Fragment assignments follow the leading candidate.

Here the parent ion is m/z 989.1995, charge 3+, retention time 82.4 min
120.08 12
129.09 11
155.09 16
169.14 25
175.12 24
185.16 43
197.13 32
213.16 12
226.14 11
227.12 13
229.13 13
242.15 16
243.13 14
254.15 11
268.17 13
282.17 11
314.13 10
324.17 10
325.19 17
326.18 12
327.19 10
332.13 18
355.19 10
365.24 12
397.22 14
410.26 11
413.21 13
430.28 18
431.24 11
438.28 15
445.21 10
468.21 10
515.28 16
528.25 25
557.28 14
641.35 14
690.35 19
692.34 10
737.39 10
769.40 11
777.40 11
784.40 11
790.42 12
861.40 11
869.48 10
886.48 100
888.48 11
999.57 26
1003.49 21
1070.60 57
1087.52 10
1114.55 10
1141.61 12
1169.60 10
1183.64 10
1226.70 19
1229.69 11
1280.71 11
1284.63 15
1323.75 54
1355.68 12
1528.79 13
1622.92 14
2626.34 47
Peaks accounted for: 120.08 is Imm-F | 175.12 is y1 | 185.16 is a2 | 213.16 is b2 | 229.13 is y2-NH3 | 254.15 is internal PGV | 332.13 is internal MEA | 430.28 is y4 | 438.28 is b4 | 528.25 is internal PVMEA | 886.48 is y8 | 999.57 is y9 | 1070.60 is y10 | 1141.61 is y22-H2O++ | 1226.70 is y12 | 1323.75 is y13 | 1622.92 is y16
Candidates, best first:
* VIQPVEATDRFSPTTPGVALPVMEAIAR - 0.90
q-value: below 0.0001

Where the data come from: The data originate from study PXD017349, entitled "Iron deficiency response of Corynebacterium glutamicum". The sample is from Corynebacterium glutamicum ATCC 13032. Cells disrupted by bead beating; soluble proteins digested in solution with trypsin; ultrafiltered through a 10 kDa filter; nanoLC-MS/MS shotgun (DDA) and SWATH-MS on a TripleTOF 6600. The sample: strain: ATCC 13032; genotype: wild type; material: cells; medium: glucose minimal medium; time: late exponential phase; treatment: regular iron; dose: 36 µM iron. enzyme=trypsin. The mass spectrometer used for acquisition was TripleTOF 6600.